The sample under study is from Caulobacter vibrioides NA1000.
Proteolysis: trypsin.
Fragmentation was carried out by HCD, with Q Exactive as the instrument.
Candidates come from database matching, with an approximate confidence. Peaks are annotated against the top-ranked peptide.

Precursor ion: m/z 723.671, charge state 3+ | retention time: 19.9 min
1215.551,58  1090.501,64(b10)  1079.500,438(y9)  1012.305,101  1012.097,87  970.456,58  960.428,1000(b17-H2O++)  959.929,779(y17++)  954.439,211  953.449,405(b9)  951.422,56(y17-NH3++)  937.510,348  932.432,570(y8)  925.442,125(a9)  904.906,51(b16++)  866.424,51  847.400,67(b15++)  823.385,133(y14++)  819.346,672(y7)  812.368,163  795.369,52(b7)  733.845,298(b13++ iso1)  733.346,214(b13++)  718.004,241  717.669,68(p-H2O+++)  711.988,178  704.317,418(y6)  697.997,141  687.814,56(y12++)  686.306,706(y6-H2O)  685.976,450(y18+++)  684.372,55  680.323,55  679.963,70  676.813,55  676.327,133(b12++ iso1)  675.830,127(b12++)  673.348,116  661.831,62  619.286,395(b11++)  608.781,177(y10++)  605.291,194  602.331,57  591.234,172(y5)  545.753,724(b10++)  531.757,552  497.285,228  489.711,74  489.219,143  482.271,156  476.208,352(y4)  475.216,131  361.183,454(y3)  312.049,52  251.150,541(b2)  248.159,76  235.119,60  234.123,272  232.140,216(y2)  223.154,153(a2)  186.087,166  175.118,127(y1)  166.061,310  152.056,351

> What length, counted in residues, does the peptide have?
The peptide is 19 residues long.

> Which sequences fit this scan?
IHGTDRDSAHFLDLDDEGR [very strong, 99%]